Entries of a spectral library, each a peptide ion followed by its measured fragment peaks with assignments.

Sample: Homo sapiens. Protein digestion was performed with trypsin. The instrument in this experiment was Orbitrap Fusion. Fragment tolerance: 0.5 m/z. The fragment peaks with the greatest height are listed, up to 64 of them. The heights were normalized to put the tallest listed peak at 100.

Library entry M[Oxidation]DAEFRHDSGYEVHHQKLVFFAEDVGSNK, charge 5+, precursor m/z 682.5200
120.06	49	immonium F
129.22	11	?
191.06	9	?
199.18	7	?
217.09	6	?
219.18	12	?
244.13	7	y2-NH3
252.88	6	y5^2
261.16	7	y2
262.95	19	b2
267.15	27	?
295.20	13	?
316.08	8	b3-H2O
334.09	10	b3
348.29	17	y3
366.17	7	?
387.23	7	y4-H2O
405.23	78	y4
410.41	9	y8^2
452.87	7	?
483.96	12	y9^2
504.32	54	y5
509.73	12	b8^2
567.96	13	?
581.95	17	b10^2
588.90	27	?
595.82	15	?
604.79	34	?
606.56	10	?
611.62	31	?
612.34	12	?
619.34	95	y6
641.71	44	?
659.44	40	?
666.39	46	?
678.97	31	prec-H2O^5
727.54	83	?
728.48	31	?
733.28	23	b18^3
748.32	84	y7
766.34	60	b6
770.06	28	?
787.79	41	?
815.39	33	b20^3
819.38	100	y8
838.91	11	?
842.44	10	?
843.72	15	?
845.93	13	b14^2
864.22	23	b21^3
882.27	18	?
888.48	14	?
929.19	7	?
931.29	8	?
949.07	8	?
966.40	33	y9
967.39	18	y9 M+1
968.29	8	?
969.38	25	?
970.15	16	?
1042.46	6	?
1113.56	15	y10
1114.44	11	y10 M+1
1149.21	8	?
Match probability: 0.99